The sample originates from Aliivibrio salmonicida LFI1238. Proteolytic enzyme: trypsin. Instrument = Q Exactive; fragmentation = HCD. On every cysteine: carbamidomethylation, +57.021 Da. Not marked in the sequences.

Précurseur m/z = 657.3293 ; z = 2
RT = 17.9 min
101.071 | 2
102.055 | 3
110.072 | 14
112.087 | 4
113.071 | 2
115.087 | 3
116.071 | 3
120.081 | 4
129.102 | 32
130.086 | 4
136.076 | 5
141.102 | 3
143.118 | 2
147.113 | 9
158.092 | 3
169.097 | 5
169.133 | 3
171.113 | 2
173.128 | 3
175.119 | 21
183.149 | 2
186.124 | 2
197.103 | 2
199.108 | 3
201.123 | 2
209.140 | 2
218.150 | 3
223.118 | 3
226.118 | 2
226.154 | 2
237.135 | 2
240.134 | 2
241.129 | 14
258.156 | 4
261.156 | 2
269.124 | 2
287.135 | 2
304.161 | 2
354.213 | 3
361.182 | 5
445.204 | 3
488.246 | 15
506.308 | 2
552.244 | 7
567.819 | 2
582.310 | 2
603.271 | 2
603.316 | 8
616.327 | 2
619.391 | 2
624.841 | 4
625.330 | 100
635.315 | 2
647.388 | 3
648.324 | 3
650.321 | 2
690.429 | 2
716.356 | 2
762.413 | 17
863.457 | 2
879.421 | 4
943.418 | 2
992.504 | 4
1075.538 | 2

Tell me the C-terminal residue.
Arginine, R.

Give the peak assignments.
m/z 625.33: p-CH4SO(2+)
m/z 175.12: y1
m/z 762.41: b6
m/z 488.25: y4-CH4SO
m/z 241.13: b2-NH3
m/z 552.24: y4
m/z 136.08: immonium Y
m/z 258.16: b2
m/z 992.50: y8-CH4SO
m/z 879.42: y7-CH4SO
m/z 112.09: immonium R-NH3
m/z 354.21: b3-NH3
m/z 158.09: y1-NH3
m/z 648.32: p-H2O(2+)
m/z 102.06: immonium E
m/z 647.39: b5
m/z 304.16: y2
m/z 716.36: y6-CH4SO
m/z 287.14: y2-NH3
m/z 943.42: y7
m/z 1075.54: b9-CH4SO
m/z 863.46: b7
m/z 603.27: y5-CH4SO
m/z 619.39: a5

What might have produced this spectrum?
TRLYLDTM[Oxidation]ER
Probability: 0.99
Not ruled out: none

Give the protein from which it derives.
Protein HflK (hflK, B6EMQ5), residues 323 to 332.

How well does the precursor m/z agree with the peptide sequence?
Calculated m/z 657.3295 implies an error of -0.4 ppm.

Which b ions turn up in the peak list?
b2, b5, b6 and b7.

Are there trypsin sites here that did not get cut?
1 found, after R2.